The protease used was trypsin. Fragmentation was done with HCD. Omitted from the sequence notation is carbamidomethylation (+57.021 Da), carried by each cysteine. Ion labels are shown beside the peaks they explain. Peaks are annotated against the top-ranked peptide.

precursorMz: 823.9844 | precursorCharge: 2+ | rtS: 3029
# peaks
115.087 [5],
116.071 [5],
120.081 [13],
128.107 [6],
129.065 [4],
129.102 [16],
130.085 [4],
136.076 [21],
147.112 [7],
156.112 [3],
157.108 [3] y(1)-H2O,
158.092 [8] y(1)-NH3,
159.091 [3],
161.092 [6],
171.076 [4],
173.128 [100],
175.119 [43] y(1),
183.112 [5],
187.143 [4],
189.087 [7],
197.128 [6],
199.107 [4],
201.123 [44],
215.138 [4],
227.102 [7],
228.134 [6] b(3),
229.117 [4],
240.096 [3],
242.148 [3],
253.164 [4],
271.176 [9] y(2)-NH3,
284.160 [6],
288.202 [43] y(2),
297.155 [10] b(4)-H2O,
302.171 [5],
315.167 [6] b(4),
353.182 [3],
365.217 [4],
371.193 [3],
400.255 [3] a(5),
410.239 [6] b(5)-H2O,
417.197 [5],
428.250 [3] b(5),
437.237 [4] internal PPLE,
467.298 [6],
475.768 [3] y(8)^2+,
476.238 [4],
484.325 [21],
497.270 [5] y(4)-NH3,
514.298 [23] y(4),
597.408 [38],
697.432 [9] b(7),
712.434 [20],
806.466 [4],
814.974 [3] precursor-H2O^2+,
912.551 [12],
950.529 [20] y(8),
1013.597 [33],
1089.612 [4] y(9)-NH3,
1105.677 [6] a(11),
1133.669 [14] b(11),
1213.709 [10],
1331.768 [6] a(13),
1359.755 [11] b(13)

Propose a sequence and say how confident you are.
GGLSLIRPPLEPEIR, 0.99

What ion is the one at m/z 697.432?
m/z 697.432 is identified as b(7), representing the first 7 residues (GGLSLIR), charge 1+.

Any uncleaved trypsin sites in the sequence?
No site was missed.

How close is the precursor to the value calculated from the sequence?
The m/z should be 823.9830 in theory, so the error is +1.6 ppm.